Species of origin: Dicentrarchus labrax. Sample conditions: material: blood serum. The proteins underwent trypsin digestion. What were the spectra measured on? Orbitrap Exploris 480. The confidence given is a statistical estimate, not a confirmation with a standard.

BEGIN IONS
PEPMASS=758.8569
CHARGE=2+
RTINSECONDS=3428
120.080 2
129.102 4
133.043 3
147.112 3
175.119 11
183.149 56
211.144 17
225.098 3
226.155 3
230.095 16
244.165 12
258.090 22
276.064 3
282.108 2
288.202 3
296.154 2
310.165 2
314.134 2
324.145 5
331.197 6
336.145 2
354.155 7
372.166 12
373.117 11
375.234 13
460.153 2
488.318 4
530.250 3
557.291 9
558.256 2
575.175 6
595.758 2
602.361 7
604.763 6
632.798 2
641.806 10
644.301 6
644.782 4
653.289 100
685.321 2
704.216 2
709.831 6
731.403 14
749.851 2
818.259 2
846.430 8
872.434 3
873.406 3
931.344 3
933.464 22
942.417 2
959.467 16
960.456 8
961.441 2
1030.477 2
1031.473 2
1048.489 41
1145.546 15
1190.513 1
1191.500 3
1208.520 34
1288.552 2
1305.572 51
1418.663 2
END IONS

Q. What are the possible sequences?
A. FSHWSDLSPESPK
Confidence: 0.99
Alternatives: -

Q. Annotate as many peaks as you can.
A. F immonium 120.080, y1-H2O 129.102, y1 147.112, y2-H2O 226.155, y2 244.165, y3 331.197, b3-H2O 354.155, b3 372.166, y5 557.291, y11-H2O^2 632.798, y11^2 641.806, y12^2 685.321, precursor-H2O^2 749.851, y8 872.434, b8-H2O 942.417, y9 959.467, y10 1145.546